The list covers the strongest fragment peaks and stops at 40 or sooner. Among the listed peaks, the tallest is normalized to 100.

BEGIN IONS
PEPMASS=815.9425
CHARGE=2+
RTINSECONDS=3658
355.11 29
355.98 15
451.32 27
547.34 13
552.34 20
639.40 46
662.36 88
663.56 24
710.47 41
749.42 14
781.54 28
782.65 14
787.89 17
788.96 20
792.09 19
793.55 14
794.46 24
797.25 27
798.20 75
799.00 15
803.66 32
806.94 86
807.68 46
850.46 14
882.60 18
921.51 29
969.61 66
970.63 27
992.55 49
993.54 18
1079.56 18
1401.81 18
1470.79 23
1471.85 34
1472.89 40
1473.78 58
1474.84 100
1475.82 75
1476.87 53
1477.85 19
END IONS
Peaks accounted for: y_1 (451.32), y_2 (552.34), y_3 (639.40), y_4 (710.47), y_5 (781.54), y_6 (882.60), y_7 (969.61), b_3 (547.34), b_4 (662.36), b_5 (749.42), b_6 (850.46), b_7 (921.51), b_8 (992.55), b_9 (1079.56), parent-H2O^2 (806.94), y_5 M+1 (782.65), y_7 M+1 (970.63), b_8 M+1 (993.54)
Hits:
#1 [TMTpro]-GGQN[Deamidated]STAASTK[TMTpro] 98%
PTMs: a TMTpro tag on the N-terminus, deamidation on N4 and a TMTpro tag on K11
Calculated mass: 1629.8819 Da
Precursor error: -7.0 ppm
Share of listed intensity explained: 44%
Bonds covered: 8 of 10
Taxon: Homo sapiens
Precursor neutral mass: 1629.870 Da
Order not fixed by the main ion series: G1-Q3

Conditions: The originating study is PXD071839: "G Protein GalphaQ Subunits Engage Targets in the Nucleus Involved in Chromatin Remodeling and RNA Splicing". The origin of the sample is Homo sapiens. The sample: strain: HEK293A; material: cells; extract: streptavidin pulldown of biotinylated proteins; multiplexed conditions: Galphaq(Q209L)-TurboID, Galphaq(wild type)-TurboID, TurboID-CaaX control. The peptides result from digestion with trypsin. Acquired on Orbitrap Fusion with CID. The fragment scans are low resolution (about ±0.5 m/z).